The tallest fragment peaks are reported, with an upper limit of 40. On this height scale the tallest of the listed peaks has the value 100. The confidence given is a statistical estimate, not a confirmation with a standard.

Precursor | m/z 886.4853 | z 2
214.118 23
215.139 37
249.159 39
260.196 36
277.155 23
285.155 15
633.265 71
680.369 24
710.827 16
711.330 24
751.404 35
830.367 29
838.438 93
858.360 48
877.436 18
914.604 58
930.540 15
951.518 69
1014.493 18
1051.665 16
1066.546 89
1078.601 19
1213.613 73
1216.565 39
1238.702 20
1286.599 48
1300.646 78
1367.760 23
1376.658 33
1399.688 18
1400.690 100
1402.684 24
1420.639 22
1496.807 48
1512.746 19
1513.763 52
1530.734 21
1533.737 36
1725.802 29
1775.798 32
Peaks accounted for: 260.196: y2 +LK | 914.604: y8 | 1051.665: y9 +H | 277.155: b2 +YL | 858.360: b7 | 1286.599: b11 | 1399.688: b12 +L | 249.159: a2 | 830.367: a7
Candidates:
- YLEEGEHPFLALLLK, probable, 90%
Modifications: none | Calculated monoisotopic mass: 1770.9556 Da | Explained intensity: 21% | Cleavages seen: 6 of 14 | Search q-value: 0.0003 | Residues the ladder does not order: Y1-L2, E3-E6, P8-A11, L14-K15

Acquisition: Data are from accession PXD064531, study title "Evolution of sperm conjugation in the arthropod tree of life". Experimental condition: organism: Cuerna striata; material: spermatostyles (pooled from several males); extract: SDS-PAGE gel slice, in-gel tryptic digest; fraction: gel slice 4. Protease used: trypsin. What were the spectra measured on? Orbitrap Fusion Lumos.